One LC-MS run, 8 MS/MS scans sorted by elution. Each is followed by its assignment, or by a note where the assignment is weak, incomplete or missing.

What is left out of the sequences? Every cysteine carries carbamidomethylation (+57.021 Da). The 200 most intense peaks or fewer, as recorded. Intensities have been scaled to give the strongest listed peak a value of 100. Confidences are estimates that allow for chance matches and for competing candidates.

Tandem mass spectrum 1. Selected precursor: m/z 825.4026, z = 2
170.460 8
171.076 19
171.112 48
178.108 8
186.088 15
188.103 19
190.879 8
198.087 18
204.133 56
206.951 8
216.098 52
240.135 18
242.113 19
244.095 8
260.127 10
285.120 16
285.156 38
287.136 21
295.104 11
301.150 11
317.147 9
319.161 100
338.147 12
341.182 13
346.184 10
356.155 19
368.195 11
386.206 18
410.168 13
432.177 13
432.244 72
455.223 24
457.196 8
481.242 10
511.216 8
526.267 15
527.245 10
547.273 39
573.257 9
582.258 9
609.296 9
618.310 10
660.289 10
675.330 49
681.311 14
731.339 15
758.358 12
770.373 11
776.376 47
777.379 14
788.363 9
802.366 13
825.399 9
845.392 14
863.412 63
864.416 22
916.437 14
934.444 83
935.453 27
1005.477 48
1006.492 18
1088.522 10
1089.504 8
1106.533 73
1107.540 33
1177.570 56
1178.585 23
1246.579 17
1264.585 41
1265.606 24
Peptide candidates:
1. VANTSATAASTGADLN[+0.9840]GK, probability 99%
Annotation:
ion	m/z
y2	204.133
y3	319.161
y4	432.244
y5	547.273
y6	618.310
y7	675.330
y8	776.376
y9	863.412
y10	934.444
y11	1005.477
y12	1106.533
y13	1177.570
y14	1264.585
b2	171.112
b3	285.156
b4	386.206
y3-H2O	301.150
y8-H2O	758.358
y9-H2O	845.392
y10-H2O	916.437
y12-H2O	1088.522
y12-NH3	1089.504
y14-H2O	1246.579
y16-H2O²⁺	731.339
b4-H2O	368.195
b5-H2O	455.223
b6-H2O	526.267
b6-NH3	527.245
b9-NH3	770.373
precursor²⁺	825.399
internal AN	186.088
internal NT-CO	188.103
internal NT-H2O	198.087
internal NT	216.098
internal ANT	287.136
internal ASTG	317.147
y8 iso1	777.379
y9 iso1	864.416
y10 iso1	935.453
y12 iso1	1107.540

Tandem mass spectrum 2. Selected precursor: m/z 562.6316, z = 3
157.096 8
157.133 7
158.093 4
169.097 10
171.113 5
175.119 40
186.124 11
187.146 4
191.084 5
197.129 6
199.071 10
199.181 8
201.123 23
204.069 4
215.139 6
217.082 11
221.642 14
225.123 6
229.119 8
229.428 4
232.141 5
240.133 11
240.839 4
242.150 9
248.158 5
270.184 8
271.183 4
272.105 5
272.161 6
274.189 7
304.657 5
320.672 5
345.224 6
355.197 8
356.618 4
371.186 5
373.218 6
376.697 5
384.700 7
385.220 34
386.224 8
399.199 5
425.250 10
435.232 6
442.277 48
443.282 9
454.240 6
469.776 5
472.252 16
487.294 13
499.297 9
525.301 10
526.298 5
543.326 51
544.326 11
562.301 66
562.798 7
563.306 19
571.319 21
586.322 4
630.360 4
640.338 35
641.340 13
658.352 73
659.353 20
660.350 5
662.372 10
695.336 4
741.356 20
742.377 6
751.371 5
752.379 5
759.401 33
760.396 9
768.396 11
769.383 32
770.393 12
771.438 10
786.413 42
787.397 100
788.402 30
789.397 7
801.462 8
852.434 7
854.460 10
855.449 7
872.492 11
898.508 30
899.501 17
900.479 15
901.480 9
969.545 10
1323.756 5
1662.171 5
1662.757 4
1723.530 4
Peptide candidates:
1. RLN[+0.9840]SVSELQDTPAVR, probability 90%
Annotation:
ion	m/z
y1	175.119
y2	274.189
y3	345.224
y4	442.277
y4²⁺	221.642
y5	543.326
y7	786.413
b3	385.220
b4	472.252
b5	571.319
b6	658.352
b7	787.397
b8	900.479
y1-NH3	158.093
y4-NH3	425.250
y7-H2O	768.396
y7-H2O²⁺	384.700
b4-H2O	454.240
b6-H2O	640.338
b6-H2O²⁺	320.672
b7-H2O	769.383
a6	630.360
a7	759.401
internal PA	169.097
internal AV	171.113
internal SE-H2O	199.071
internal LN[+0.9840]-CO	201.123
internal SE	217.082
internal LN[+0.9840]	229.119
internal LQ	242.150
b3 iso1	386.224
y4 iso1	443.282
y5 iso1	544.326
b6-H2O iso1	641.340
b6 iso1	659.353
b6 iso2	660.350
b7-H2O iso1	770.393
b7 iso1	788.402
b8 iso1	901.480

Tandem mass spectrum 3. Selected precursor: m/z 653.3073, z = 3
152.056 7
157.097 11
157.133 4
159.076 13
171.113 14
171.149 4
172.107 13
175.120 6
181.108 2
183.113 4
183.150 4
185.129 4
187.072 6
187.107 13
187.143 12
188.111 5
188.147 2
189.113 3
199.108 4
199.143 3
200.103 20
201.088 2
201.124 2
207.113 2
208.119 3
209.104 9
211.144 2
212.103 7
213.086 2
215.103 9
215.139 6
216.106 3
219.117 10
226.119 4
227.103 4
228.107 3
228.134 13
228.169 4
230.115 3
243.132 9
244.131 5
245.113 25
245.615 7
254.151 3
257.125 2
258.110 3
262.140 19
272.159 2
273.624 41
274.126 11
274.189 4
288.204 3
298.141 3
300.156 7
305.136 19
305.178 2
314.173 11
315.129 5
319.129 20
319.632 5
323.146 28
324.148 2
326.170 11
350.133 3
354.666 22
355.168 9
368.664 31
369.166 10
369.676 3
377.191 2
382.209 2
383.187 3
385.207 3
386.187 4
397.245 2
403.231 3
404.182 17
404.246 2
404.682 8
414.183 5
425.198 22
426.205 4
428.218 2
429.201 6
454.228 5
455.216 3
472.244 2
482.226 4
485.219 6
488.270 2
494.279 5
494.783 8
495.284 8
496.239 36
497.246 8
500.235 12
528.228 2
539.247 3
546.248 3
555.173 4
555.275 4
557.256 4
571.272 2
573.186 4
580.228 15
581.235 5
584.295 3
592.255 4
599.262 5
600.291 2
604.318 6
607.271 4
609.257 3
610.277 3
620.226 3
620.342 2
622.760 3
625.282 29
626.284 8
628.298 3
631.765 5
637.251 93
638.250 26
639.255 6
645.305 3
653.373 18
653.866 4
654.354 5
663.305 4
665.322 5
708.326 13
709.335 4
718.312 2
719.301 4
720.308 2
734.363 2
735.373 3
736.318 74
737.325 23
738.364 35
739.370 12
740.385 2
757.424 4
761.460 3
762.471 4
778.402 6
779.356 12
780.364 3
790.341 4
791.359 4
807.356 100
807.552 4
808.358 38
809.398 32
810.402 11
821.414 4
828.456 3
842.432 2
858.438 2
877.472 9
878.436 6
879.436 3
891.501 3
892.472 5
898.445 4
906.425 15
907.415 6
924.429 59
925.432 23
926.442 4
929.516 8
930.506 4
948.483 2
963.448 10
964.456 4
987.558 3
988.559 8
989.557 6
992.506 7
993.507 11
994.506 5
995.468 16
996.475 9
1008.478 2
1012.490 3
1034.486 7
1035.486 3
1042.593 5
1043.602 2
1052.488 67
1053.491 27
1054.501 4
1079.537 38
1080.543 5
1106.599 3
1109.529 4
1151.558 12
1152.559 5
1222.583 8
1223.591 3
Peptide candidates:
1. HANPCGVAVGAN[+0.9840]ALEAYDK, probability 99%
Annotation:
ion	m/z
y2	262.140
y3	425.198
y4	496.239
y5	625.282
y6	738.364
y7	809.398
y8	924.429
y9	995.468
y10	1052.488
y11	1151.558
y12	1222.583
b2	209.104
b3	323.146
b5	580.228
b6	637.251
b6²⁺	319.129
b7	736.318
b7²⁺	368.664
b8	807.356
b8²⁺	404.182
b9	906.425
b10	963.448
b10²⁺	482.226
b11	1034.486
y2-H2O	244.131
y2-NH3	245.113
y5-H2O	607.271
b3-H2O	305.136
b6-NH3	620.226
b7-H2O	718.312
a2	181.108
a6	609.257
a7	708.326
a8	779.356
internal GV	157.097
internal AL-CO	157.133
internal AN[+0.9840]-CO	159.076
internal VA	171.113
internal AL	185.129
internal AN[+0.9840]	187.072
internal EA	201.088
internal NP	212.103
internal LE-CO	215.139
internal GVA	228.134
internal LE	243.132
internal AN[+0.9840]A	258.110
internal N[+0.9840]AL	300.156
internal ALE	314.173
internal GAN[+0.9840]A	315.129
internal AYD	350.133
internal ALEA	385.207
internal PCGV	414.183
internal N[+0.9840]ALE	429.201
internal PCGVA	485.219
b6²⁺ iso1	319.632
b3 iso1	324.148
b7²⁺ iso1	369.166
b8²⁺ iso1	404.682
y3 iso1	426.205
y4 iso1	497.246
b5 iso1	581.235
y5 iso1	626.284
b6 iso1	638.250
b6 iso2	639.255
a7 iso1	709.335
b7 iso1	737.325
y6 iso1	739.370
a8 iso1	780.364
b8 iso1	808.358
y7 iso1	810.402
y8 iso1	925.432
y8 iso2	926.442
b10 iso1	964.456
y9 iso1	996.475
b11 iso1	1035.486
y10 iso1	1053.491
y10 iso2	1054.501
y11 iso1	1152.559
y12 iso1	1223.591

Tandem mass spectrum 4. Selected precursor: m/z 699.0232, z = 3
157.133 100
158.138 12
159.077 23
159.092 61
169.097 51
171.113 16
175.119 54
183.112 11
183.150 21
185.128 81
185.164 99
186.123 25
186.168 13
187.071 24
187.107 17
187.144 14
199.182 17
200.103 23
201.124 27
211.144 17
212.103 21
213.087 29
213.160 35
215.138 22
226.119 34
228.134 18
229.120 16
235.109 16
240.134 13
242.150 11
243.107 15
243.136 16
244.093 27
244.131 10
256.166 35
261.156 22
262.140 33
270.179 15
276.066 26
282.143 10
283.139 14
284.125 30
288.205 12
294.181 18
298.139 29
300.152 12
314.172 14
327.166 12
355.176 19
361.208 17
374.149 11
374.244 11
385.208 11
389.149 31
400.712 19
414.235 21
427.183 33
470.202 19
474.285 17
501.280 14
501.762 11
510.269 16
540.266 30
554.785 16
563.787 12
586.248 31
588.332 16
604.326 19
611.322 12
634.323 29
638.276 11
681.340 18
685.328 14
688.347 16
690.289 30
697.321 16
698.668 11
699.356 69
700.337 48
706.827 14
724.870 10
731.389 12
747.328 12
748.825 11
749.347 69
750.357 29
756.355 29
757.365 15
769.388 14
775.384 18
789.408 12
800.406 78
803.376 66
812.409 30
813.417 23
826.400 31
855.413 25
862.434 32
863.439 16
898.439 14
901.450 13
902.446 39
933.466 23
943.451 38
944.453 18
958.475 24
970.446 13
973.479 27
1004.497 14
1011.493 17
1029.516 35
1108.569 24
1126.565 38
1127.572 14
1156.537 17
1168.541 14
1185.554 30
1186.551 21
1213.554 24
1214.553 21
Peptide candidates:
1. AIALELAAQGWDVAVHCNR selected as M+1, probability 99%
Annotation:
ion	m/z
y1	175.119
y4	586.248
y5	685.328
y6	756.355
y7	855.413
y8	970.446
y9	1156.537
y10	1213.554
y12²⁺	706.827
b2	185.128
b3	256.166
a2	157.133
Imm-W	159.092
a2 iso1	158.138
y10 iso1	1214.553

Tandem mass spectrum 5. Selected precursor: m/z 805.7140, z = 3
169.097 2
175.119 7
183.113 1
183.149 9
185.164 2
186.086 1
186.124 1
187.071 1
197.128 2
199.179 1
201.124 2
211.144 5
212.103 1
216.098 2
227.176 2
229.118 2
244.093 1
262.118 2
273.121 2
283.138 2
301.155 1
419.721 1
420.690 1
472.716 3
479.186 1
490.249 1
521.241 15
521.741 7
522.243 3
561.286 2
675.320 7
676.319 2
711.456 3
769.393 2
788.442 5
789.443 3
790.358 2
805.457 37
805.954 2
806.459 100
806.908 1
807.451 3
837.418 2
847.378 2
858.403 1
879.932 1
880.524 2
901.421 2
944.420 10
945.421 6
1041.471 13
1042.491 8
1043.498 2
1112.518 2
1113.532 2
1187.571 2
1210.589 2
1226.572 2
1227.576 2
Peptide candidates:
1. LDDN[+0.9840]GLTQALFNAPPGDWGAGER, probability 80%
2. something unlisted, probability 20%
Annotation:
ion	m/z
y1	175.119
y6	675.320
y7	790.358
y8	847.378
y9	944.420
y9²⁺	472.716
y10	1041.471
y10²⁺	521.241
y11	1112.518
y12	1226.572
b2	229.118
b10	1042.491
a2	201.124
internal AP	169.097
internal NA	186.086
internal GE	187.071
internal FN	262.118
internal NAP	283.138
y10²⁺ iso1	521.741
y10²⁺ iso2	522.243
y6 iso1	676.319
y9 iso1	945.421
b10 iso1	1043.498
y12 iso1	1227.576

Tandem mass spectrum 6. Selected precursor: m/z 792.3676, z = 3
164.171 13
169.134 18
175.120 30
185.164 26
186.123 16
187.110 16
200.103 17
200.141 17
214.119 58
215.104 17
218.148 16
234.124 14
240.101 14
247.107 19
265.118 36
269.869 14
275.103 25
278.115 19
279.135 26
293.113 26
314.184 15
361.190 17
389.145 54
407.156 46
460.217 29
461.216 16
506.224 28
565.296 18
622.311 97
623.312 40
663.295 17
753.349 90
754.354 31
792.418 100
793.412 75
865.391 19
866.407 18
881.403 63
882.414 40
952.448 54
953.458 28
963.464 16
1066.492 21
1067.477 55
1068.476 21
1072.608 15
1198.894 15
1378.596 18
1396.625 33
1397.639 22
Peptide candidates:
1. EYNVVNFLGGNTN[+0.9840]AQMGGWFR, probability 60%
2. EYNVVNFLGGN[+0.9840]TNAQMGGWFR, probability 30%
Annotation, assuming the first:
ion	m/z
y1	175.120
y4	565.296
y5	622.311
y6	753.349
y7	881.403
y8	952.448
y9	1067.477
y13	1396.625
b2	293.113
b3	407.156
b4	506.224
b7	866.407
y13-H2O	1378.596
b2-H2O	275.103
b3-H2O	389.145
a2	265.118
internal NV-CO	186.123
internal AQ	200.103
internal NV	214.119
internal YN	278.115
internal VNF	361.190
y5 iso1	623.312
y6 iso1	754.354
y8 iso1	953.458
y9 iso1	1068.476
y13 iso1	1397.639

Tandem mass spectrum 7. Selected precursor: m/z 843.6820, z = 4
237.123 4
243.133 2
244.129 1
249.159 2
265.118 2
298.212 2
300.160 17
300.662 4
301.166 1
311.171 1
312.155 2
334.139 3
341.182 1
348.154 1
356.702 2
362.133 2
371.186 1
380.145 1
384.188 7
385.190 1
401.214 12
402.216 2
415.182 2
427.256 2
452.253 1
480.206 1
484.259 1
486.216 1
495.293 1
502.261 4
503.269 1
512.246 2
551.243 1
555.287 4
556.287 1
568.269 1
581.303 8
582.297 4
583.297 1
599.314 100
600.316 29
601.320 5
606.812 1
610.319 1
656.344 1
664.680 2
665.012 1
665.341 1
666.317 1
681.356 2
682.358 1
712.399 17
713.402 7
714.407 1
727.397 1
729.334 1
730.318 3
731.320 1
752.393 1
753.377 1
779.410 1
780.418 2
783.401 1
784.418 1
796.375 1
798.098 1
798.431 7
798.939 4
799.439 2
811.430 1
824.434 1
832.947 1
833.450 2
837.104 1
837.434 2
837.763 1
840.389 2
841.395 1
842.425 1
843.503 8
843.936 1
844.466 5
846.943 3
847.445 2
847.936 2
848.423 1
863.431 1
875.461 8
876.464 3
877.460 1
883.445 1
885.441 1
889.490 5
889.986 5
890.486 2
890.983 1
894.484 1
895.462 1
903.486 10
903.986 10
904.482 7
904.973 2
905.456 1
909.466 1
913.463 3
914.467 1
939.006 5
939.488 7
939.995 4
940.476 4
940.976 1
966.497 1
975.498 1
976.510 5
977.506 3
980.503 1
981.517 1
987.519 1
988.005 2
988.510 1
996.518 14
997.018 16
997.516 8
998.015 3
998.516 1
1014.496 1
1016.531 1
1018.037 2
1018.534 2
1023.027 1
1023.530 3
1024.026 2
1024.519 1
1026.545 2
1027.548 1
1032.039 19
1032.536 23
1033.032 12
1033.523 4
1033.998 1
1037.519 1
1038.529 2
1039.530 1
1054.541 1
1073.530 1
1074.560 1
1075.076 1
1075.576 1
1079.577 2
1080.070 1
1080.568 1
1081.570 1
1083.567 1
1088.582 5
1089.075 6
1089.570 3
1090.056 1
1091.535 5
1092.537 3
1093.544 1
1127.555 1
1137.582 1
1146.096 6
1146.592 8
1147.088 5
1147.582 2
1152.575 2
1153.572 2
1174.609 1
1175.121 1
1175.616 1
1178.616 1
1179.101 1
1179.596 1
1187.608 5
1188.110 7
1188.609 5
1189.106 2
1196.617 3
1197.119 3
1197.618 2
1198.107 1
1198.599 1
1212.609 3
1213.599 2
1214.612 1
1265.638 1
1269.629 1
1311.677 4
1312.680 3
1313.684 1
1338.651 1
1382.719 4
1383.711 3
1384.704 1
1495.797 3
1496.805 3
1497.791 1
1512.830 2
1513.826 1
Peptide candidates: unassigned

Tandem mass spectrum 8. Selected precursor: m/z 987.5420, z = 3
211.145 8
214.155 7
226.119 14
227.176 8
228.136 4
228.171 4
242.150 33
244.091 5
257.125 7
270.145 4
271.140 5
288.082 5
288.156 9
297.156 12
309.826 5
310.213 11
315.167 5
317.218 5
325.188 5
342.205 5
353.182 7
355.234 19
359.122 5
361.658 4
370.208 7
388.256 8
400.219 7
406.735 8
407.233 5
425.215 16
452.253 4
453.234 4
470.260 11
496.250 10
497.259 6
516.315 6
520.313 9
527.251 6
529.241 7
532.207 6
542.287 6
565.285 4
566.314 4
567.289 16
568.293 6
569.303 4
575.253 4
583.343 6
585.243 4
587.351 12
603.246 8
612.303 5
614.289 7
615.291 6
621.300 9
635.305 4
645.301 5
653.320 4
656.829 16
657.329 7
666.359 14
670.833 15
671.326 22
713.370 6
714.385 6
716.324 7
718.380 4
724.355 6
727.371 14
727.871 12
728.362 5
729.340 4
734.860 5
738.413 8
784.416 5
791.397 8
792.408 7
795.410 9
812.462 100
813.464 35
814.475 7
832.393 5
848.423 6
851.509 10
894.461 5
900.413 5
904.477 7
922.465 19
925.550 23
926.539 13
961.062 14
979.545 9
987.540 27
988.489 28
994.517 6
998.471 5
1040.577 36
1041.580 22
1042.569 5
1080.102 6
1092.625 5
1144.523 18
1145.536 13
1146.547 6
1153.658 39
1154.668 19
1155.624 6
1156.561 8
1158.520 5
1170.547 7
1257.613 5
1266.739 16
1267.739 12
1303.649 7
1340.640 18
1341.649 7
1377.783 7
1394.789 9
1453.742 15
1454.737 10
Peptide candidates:
1. IAN[+0.9840]GDMLGKDQPVILQLLDLPQAQAAVK, probability 90%
Annotation:
ion	m/z
y3	317.218
y4	388.256
y5	516.315
y6	587.351
y8	812.462
y8²⁺	406.735
y9	925.550
y10	1040.577
y11	1153.658
y12	1266.739
y13	1394.789
b6	603.246
b7	716.324
b11	1144.523
b12²⁺	621.300
b13	1340.640
b13²⁺	670.833
b14	1453.742
b14²⁺	727.371
b17²⁺	904.477
y2-H2O	228.171
y13-NH3	1377.783
y16-H2O²⁺	851.509
b6-H2O	585.243
b10-H2O	998.471
b14-H2O²⁺	718.380
a6	575.253
precursor³⁺	987.540
internal LP	211.145
internal LQ-CO	214.155
internal QP	226.119
internal IL	227.176
internal LQ	242.150
internal DQ	244.091
internal AQA	271.140
internal N[+0.9840]GD	288.082
internal PQA	297.156
internal PVI	310.213
internal QPV	325.188
internal LLD	342.205
internal ILQ	355.234
internal AN[+0.9840]GD	359.122
internal QAAV	370.208
internal PQAQ	425.215
internal QLLD	470.260
internal PQAQA	496.250
internal PQAQAA	567.289
y8²⁺ iso1	407.233
internal PQAQAA iso1	568.293
b14²⁺ iso1	727.871
y8 iso1	813.464
y10 iso1	1041.580
b11 iso1	1145.536
b11 iso2	1146.547
y11 iso1	1154.668
y12 iso1	1267.739
b13 iso1	1341.649
b14 iso1	1454.737

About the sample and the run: The biological source of the sample is Cupriavidus metallidurans CH34. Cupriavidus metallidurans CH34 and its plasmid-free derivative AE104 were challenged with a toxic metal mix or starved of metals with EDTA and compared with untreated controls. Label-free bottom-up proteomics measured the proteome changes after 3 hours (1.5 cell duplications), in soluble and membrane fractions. Protease for the digest: trypsin. Fragmentation was carried out by HCD, with Orbitrap Exploris 480 as the instrument.